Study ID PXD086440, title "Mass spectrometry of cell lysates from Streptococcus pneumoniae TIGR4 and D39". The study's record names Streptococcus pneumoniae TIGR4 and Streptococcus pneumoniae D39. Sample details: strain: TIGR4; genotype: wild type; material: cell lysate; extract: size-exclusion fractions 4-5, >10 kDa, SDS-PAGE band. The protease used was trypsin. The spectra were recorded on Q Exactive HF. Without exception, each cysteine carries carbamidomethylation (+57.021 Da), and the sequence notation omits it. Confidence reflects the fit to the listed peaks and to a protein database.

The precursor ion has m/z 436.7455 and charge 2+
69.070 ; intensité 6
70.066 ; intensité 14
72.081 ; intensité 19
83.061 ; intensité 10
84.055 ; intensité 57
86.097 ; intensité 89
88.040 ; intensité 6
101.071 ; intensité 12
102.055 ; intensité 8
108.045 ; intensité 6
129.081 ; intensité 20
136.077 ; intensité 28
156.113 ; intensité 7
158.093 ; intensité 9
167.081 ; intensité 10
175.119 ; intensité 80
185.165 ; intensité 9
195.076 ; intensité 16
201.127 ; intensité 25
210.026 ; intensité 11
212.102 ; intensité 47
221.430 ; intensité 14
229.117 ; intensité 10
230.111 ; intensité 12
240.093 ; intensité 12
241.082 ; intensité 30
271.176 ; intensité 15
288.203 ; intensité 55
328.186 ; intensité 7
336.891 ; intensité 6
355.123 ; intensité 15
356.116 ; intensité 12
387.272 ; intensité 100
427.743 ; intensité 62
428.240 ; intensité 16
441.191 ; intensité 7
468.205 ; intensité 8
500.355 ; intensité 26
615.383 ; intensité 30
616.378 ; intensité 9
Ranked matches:
1) QEDIVLR - 99%
Monoisotopic mass: 871.4763 Da; Mass error: +0.1 ppm; Share of listed intensity explained: 63%; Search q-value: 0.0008; From protein: Biotin carboxylase (accC, A0A0H2ZNI3); Protein's organism: Streptococcus pneumoniae; Neutral mass: 871.476 Da; Order not fixed by the main ion series: Q1-E2
Matched peaks: y1 = 175.119, y2 = 288.203, y3 = 387.272, y4 = 500.355, y5 = 615.383, y1-NH3 = 158.093, y2-NH3 = 271.176, b2-NH3 = 241.082, b3-H2O = 355.123, b4-H2O = 468.205, a1 = 101.071, a2 = 230.111, p-H2O++ = 427.743, int(DI) = 229.117, int(DIV) = 328.186, immonium V = 72.081, immonium L/I = 86.097, immonium D = 88.040, immonium E = 102.055